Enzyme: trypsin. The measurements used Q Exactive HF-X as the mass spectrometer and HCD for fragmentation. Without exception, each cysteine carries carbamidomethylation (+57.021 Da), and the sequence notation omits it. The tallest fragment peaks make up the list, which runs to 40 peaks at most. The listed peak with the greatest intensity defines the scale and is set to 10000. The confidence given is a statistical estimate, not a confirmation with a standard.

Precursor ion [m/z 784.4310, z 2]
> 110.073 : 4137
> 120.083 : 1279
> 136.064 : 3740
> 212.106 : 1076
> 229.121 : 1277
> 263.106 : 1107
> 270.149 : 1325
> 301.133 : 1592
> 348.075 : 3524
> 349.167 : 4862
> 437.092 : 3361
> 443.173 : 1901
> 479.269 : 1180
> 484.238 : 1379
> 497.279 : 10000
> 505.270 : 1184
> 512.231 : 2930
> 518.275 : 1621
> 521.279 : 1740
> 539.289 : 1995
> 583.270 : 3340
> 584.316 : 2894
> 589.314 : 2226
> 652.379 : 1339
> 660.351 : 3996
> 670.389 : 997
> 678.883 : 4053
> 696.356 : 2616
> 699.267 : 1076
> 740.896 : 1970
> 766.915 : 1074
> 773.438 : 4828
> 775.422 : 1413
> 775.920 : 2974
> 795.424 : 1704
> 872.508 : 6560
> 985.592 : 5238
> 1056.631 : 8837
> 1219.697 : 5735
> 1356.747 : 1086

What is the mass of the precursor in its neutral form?
Evaluating 2 × (m/z − 1.00728) gives 1566.847 Da.

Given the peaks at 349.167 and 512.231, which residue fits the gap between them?
Observed difference: 163.064. Matching residue: tyrosine (Y). Residue mass: 163.063.

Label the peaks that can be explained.
518.28 is y5 | 589.31 is y6 +A | 660.35 is y7 +A | 773.44 is y8 +L | 872.51 is y9 +V | 985.59 is y10 +I | 1056.63 is y11 +A | 1219.70 is y12 +Y | 1356.75 is y13 +H | 678.88 is y13++ | 212.11 is b2 +PN | 349.17 is b3 +H | 512.23 is b4 +Y | 583.27 is b5 +A | 696.36 is b6 +I | 795.42 is b7 +V | 484.24 is a4 | 775.42 is p-H2O++ | 775.92 is p-NH3++ | 301.13 is int(HY) | 110.07 is imm. H

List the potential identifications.
PNHYAIVLAAGQGTR
Posterior probability: 99%